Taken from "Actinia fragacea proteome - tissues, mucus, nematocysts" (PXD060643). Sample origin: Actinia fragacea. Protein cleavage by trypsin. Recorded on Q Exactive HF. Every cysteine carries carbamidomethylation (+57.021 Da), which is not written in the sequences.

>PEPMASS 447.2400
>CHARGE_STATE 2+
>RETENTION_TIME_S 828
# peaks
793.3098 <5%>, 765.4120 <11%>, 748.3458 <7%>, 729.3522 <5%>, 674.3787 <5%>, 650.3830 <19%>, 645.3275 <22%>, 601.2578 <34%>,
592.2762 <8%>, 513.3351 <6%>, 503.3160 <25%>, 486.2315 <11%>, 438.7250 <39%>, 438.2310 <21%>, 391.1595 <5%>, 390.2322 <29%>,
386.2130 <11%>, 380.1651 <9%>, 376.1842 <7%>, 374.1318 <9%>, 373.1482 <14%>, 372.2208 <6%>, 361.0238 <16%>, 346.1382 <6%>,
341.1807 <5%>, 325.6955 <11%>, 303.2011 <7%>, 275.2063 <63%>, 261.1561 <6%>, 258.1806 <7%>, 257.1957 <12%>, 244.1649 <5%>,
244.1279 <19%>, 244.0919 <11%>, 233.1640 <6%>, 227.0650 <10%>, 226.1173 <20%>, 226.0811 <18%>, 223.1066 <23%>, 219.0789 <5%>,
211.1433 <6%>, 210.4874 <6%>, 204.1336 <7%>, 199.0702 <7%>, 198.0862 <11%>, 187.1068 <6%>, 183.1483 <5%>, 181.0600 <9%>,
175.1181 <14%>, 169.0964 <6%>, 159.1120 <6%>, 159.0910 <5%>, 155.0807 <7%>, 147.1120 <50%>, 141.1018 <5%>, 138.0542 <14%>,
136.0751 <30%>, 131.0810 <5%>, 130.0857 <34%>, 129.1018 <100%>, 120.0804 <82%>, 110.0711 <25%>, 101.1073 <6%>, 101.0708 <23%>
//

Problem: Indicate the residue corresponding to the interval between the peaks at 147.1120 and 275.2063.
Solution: The distance between the peaks is 128.0943, which fits the residue mass of lysine (K), 128.0950.

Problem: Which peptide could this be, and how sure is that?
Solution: QDFLDKK (secure, 99%)

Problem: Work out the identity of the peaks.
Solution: y(1) 147.11 | y(2) 275.21 | y(3) 390.23 | y(4) 503.32 | y(5) 650.38 | y(5)++ 325.70 | y(6) 765.41 | b(2) 244.09 | b(3) 391.16 | y(1)-H2O 129.10 | y(1)-NH3 130.09 | y(2)-H2O 257.20 | y(2)-NH3 258.18 | y(3)-H2O 372.22 | b(2)-H2O 226.08 | b(2)-NH3 227.07 | b(3)-H2O 373.15 | b(3)-NH3 374.13 | b(4)-H2O 486.23 | b(5)-H2O 601.26 | b(6)-H2O 729.35 | a(1) 101.07 | precursor-H2O++ 438.23 | precursor-NH3++ 438.73 | int. FL-CO 233.16 | int. DK 244.13 | int. FL 261.16 | int. DFL 376.18 | immonium K 101.11 | immonium F 120.08

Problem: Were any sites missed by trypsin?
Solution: 1 in total, after K6.

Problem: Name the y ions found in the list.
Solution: y1, y2, y3, y4, y5 and y6.

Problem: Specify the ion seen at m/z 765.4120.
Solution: The peak at m/z 765.4120 comes from y(6), that is, the last 6 residues (DFLDKK), charge 1+.

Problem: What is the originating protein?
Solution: Protein disulfide-isomerase (LOC116295368, A0A6P8I2E5, Actinia tenebrosa), residues 341 to 347.